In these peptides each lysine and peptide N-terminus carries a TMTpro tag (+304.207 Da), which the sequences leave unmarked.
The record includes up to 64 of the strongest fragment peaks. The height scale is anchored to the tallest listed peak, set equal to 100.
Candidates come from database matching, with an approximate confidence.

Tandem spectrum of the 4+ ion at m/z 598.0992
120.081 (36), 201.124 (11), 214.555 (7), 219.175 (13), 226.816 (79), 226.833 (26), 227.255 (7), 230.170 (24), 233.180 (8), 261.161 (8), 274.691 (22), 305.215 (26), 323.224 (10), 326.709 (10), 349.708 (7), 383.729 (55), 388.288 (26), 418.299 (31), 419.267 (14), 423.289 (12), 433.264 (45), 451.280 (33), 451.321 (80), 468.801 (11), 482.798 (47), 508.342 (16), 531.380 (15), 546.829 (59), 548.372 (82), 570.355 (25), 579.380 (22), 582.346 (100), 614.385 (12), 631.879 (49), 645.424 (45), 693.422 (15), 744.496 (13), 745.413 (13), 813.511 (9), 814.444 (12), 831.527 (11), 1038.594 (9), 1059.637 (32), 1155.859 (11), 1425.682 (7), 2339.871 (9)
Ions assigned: {"y1 +K": 451.321, "y2 +Q": 579.380, "y3 +N": 693.422, "b1 +L": 418.299, "b3++ +PH": 326.709, "b4++ +N": 383.729, "b5++ +V": 433.264, "b6++ +V": 482.798, "b7++ +Q": 546.829, "b8++ +A": 582.346, "b9++ +V": 631.879, "internal IS": 201.124, "imm(F)": 120.081, "whole tag": 305.215}
Putative IDs: {"LPHNVVQAVISSFNQK": "near certain, 99%"}
Modified residues: only the fixed ones
Chemical formula: C96[13C]14H179N25[15N]4O29
Calculated mass: 2388.3775 Da
Intensity explained: 48%
Bond coverage: 11 of 15
Protein: FliG protein (fliG, Q6MIY0)
Organism: Bdellovibrio bacteriovorus
Measured neutral mass: 2388.368 Da

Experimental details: Material from Bdellovibrio bacteriovorus HD100 was analysed. The sample: strain: HD100 and K-12 MG1655; material: cell pellet; genotype: wild type; medium: Ca/HEPES buffer. Proteins were cut into peptides with trypsin. Acquisition was done on Orbitrap Fusion Lumos.